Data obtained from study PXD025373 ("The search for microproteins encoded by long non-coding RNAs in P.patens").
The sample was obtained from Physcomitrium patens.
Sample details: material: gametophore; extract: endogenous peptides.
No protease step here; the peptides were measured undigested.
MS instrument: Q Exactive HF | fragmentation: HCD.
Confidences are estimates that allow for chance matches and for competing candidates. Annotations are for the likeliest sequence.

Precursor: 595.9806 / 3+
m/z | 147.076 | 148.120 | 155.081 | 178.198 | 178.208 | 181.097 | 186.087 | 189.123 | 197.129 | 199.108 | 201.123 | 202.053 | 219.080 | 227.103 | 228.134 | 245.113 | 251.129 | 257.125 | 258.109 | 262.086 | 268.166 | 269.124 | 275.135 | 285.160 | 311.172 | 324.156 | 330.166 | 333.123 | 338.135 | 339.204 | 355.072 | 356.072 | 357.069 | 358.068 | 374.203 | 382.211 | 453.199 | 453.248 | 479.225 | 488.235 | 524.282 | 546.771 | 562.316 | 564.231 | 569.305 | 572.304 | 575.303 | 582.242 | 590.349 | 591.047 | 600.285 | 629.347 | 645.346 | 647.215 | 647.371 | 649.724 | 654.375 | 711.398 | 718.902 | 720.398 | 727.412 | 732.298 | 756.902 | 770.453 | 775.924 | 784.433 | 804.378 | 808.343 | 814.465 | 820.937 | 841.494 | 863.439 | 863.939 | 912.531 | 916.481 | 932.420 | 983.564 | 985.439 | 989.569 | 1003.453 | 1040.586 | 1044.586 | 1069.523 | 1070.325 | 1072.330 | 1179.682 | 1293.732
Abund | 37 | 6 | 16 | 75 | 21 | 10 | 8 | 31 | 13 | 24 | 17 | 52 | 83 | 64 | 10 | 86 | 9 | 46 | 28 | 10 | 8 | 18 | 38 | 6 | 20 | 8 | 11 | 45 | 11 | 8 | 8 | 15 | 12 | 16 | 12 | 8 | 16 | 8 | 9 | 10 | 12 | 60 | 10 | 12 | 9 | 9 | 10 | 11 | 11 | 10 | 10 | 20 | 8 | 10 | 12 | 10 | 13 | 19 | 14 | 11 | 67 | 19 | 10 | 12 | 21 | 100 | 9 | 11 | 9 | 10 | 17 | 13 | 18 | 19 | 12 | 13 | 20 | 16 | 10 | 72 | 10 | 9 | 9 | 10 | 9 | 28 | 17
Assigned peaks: 147.08 y2 +GA | 275.14 y3 +Q | 374.20 y4 +V | 916.48 y10 | 1044.59 y11 +K | 629.35 y14 2+ +AAA | 727.41 y16 2+ +PV | 784.43 y17 2+ +N | 572.30 y18 3+ +M[Oxidation] | 219.08 b2 +AM[Oxidation] | 333.12 b3 +N | 600.29 b6 +PVA | 257.13 y3-H2O | 258.11 y3-NH3 | 718.90 y16-NH3 2+ | 775.92 y17-NH3 2+ | 155.08 b2-CH4SO | 269.12 b3-CH4SO | 268.17 int PVA | 311.17 int NPV | 339.20 int PVAA | 382.21 int NPVA
Ranking: {"AM[Oxidation]NPVAAAKSKAGQAVQGA": "99%"}
PTMs: oxidation on M2 | Molecular formula: C74H128N24O25S | Precursor error: -0.2 ppm | Intensity explained: 35% | Protein's organism: Physcomitrium patens | Neutral mass: 1784.920 Da | Stretches of unproven order: P4-V5, S10-A15, G18-A19